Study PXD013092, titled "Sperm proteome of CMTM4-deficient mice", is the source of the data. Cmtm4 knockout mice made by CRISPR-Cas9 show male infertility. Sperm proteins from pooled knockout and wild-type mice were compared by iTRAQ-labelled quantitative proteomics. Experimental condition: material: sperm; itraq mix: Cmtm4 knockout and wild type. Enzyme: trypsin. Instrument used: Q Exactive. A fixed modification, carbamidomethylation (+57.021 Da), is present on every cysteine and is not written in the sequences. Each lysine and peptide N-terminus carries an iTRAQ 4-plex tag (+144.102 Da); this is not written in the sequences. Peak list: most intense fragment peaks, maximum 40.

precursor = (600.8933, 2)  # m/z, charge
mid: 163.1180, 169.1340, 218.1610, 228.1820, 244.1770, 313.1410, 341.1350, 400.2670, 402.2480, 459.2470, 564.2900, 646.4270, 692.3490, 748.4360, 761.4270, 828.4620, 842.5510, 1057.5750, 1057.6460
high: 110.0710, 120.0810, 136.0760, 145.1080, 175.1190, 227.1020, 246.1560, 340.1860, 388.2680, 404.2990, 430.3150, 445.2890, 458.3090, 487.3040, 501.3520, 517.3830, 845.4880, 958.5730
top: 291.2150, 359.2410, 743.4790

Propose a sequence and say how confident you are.
TLVPELIK (very high)

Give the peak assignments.
  145.11 whole tag
  218.16 a1
  227.10 PE internal
  246.16 b1
  291.22 y1
  340.19 PEL internal
  359.24 b2
  404.30 y2
  430.32 a3
  458.31 b3
  517.38 y3
  646.43 y4
  743.48 y5
  842.55 y6

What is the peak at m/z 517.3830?
The identity of the m/z 517.3830 peak is y3: the last 3 residues (LIK), charge 1+.